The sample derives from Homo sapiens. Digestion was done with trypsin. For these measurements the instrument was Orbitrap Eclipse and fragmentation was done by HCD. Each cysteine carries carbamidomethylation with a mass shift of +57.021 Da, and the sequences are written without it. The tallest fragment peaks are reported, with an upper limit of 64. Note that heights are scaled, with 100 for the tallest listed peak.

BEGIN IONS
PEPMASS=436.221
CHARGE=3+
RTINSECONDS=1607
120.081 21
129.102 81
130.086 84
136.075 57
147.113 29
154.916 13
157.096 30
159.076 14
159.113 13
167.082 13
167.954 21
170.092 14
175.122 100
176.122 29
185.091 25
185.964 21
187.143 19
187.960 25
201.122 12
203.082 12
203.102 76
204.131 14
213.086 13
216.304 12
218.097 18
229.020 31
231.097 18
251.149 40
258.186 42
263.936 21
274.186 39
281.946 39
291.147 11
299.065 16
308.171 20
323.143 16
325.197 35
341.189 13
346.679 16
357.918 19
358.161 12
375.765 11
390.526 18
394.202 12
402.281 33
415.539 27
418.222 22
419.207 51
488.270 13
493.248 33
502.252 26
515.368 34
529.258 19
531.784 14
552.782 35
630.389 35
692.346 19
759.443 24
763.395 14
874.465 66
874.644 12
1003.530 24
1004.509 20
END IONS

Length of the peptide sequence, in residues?
11 amino acid residues.

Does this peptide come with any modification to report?
Negative.

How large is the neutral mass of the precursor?
Neutral mass = 3 × (m/z − 1.00728) = 1305.641 Da.

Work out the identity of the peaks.
175.122 y1 +R; 274.186 y2 +V; 402.281 y3 +K; 515.368 y4 +L; 258.186 y4^2; 630.389 y5 +D; 759.443 y6 +E; 874.465 y7 +D; 502.252 y8^2 +E; 552.782 y9^2 +T; 203.102 b2 +TT; 493.248 y8-18^2; 185.091 b2-18; 358.161 internal EDL

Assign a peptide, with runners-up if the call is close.
TTTEDEDLKVR, very strong, 99%

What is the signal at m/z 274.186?
m/z 274.186 is labelled y2, which refers to the last 2 residues (VR), charge 1+.

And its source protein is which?
Isoform 5 of Calcium/calmodulin-dependent protein kinase type II subunit gamma (CAMK2G, Q13555-5), residues 385 to 395.